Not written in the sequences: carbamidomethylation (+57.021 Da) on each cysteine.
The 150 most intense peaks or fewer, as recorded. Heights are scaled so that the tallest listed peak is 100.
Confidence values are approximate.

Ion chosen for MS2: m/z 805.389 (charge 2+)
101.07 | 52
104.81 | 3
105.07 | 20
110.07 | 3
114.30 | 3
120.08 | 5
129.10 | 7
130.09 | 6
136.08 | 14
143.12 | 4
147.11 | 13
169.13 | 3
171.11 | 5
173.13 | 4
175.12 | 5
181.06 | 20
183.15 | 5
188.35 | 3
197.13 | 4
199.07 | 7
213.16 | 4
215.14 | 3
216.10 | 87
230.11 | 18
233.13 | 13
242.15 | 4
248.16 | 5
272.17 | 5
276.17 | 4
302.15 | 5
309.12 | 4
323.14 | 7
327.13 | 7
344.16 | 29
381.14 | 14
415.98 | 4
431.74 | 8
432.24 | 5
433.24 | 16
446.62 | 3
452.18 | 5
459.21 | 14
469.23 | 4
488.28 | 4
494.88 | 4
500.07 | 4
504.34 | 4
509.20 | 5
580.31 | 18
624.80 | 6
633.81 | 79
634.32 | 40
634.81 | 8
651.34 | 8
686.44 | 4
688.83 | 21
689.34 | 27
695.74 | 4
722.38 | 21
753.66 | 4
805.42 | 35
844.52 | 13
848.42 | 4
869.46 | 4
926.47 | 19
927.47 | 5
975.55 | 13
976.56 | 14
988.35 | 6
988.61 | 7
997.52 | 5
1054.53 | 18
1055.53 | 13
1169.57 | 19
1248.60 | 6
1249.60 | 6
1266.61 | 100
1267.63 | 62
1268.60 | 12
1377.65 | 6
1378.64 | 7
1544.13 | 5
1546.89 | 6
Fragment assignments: 1266.61 y13 | 216.10 b2 | 633.81 y13^2 | 1267.63 y13 iso1 | 101.07 Imm-Q | 634.32 y13^2 iso1 | 344.16 b3 | 689.34 y14-17^2 | 688.83 y14-18^2 | 722.38 y7 | 926.47 y9 | 1169.57 y12 | 580.31 y5 | 230.11 internal QT | 1054.53 y11 | 433.24 y4 | 1055.53 y11 iso1 | 147.11 y1 | 651.34 y6 | 199.07 b2-17 | 129.10 y1-18 | 327.13 b3-17 | 1248.60 y13-18 | 1249.60 y13-18 iso1 | 1377.65 y14-17 | 624.80 y13-18^2 | 130.09 y1-17 | 120.08 Imm-F | 997.52 y10 | 927.47 y9 iso1 | 248.16 y2 | 869.46 y8
Proposed sequence: SQQPN[+0.9840]GAGFAAFGQTK
Conf.: secure
Cleavages seen: 13 of 15 | Protein: Arf-GAP domain and FG repeat-containing protein 1 (AGFG1, P52594) | Protein positions: 508-523 | Residues whose order the peaks leave open: S1-Q2, G13-Q14

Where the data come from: The biological material was derived from Homo sapiens. Recorded for this sample: method: Q Exactive, LC-MS/MS. The fragments were produced by HCD.